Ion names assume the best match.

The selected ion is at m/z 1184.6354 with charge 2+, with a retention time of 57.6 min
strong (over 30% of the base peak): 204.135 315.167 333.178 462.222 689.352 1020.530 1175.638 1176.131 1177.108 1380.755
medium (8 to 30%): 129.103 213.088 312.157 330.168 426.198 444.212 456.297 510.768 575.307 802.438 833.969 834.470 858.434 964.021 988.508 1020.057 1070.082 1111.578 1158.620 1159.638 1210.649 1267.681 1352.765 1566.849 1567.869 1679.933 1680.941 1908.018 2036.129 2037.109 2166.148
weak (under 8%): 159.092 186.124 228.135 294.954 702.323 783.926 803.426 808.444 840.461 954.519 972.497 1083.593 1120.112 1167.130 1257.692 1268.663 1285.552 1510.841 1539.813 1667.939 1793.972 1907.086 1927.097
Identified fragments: [(129.10, "y1-H2O"), (159.09, "imm W"), (186.12, "y2-H2O"), (204.14, "y2"), (213.09, "b2-H2O"), (228.14, "int. LN"), (312.16, "b3-H2O"), (315.17, "y3-H2O"), (330.17, "b3"), (333.18, "y3"), (444.21, "y4-H2O"), (462.22, "y4"), (575.31, "y5"), (689.35, "y6"), (702.32, "b7"), (783.93, "b15 2+"), (802.44, "y7"), (833.97, "y15 2+"), (834.47, "y15 2+ iso1"), (840.46, "b16 2+"), (858.43, "b8"), (954.52, "y18-H2O 2+"), (988.51, "y8"), (1020.06, "y19 2+"), (1083.59, "y9-H2O"), (1111.58, "b11"), (1120.11, "y21 2+"), (1158.62, "y10"), (1175.64, "prec-H2O 2+"), (1176.13, "prec-NH3 2+"), (1210.65, "b12"), (1257.69, "y11"), (1267.68, "b13"), (1352.77, "a14"), (1380.76, "b14"), (1510.84, "y14"), (1566.85, "b15"), (1679.93, "b16"), (1680.94, "b16 iso1"), (1793.97, "b17"), (1907.09, "b18"), (1908.02, "y18-H2O"), (2036.13, "b19")]
Leading candidate: ETVLGSDRPGVVGIWLNLEEGK (almost certain)
Modifications: none
Formula: C105H170N28O34
Bonds covered: 14 of 21
Protein match: E3 ubiquitin-protein ligase RNF135 (RNF135, Q8IUD6)
Position in protein: 365-386
Residues whose order the peaks leave open: T2-V3, L4-D7, P9-V11, G21-K22

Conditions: Sample organism: Homo sapiens. Digestion protease: trypsin. The data were collected using HCD fragmentation.